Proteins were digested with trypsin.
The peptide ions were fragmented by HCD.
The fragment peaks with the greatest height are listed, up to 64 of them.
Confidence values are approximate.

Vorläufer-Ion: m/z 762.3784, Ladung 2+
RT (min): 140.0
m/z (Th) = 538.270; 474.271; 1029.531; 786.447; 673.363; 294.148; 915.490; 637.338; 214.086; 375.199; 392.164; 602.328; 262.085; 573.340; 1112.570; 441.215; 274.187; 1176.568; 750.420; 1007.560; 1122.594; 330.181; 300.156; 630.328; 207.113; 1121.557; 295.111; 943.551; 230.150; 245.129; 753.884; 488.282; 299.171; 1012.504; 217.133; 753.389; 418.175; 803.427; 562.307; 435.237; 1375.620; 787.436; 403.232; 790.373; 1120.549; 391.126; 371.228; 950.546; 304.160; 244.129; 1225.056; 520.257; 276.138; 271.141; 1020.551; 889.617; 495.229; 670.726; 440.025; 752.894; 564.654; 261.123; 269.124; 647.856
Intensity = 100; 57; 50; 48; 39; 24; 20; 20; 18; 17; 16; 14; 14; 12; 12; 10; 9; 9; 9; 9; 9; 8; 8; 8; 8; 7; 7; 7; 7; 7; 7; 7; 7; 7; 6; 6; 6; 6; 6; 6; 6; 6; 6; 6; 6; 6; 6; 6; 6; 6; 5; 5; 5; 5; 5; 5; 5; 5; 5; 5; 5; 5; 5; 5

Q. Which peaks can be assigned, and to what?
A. 304.160 -> y2 +ER, 375.199 -> y3 +A, 488.282 -> y4 +I, 602.328 -> y5 +N, 673.363 -> y6 +A, 786.447 -> y7 +I, 915.490 -> y8 +E, 1029.531 -> y9 +N, 1176.568 -> y10 +M(ox), 495.229 -> b4, 1012.504 -> y9-NH3, 1112.570 -> y10-CH4SO, 330.181 -> b3-H2O, 299.171 -> internal IAN, 391.126 -> internal M(ox)NE

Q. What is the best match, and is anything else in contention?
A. ISFM(ox)NEIANIAER - 99%
Probable second peptide in the scan: VGVNM(ox)GSLIVPFM(ox)K (2+), giving 294.148 -> y2, 441.215 -> y3, 538.270 -> y4, 637.338 -> y5, 750.420 -> y6, 1007.560 -> y9